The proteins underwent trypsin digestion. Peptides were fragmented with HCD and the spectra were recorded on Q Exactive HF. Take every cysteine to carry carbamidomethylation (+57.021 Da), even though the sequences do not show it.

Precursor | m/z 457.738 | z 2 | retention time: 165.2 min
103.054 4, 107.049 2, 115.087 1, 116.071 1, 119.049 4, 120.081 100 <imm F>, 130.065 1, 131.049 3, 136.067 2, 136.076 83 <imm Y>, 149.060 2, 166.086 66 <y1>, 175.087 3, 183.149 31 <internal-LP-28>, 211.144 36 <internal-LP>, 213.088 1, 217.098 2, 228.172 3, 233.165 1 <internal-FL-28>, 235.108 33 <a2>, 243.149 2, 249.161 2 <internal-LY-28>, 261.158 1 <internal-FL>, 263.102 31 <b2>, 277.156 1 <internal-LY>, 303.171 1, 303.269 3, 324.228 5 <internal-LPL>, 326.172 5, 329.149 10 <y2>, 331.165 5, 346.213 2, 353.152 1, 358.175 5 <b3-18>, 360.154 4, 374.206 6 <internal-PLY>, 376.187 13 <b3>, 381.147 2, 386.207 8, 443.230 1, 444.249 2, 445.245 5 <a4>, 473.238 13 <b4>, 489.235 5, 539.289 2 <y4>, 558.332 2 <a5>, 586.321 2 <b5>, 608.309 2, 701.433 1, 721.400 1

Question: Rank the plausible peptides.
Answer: DFLPLYF, 95%

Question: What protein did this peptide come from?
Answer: 2',3'-cyclic-nucleotide 3'-phosphodiesterase (CNP, P09543), residues 184 to 190.

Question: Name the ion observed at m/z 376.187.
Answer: The m/z 376.187 peak is b3, meaning the first 3 residues (DFL), charge 1+.

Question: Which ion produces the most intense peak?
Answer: The m/z 120.081 peak is imm F, meaning the immonium ion of phenylalanine.

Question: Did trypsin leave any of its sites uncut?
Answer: None present.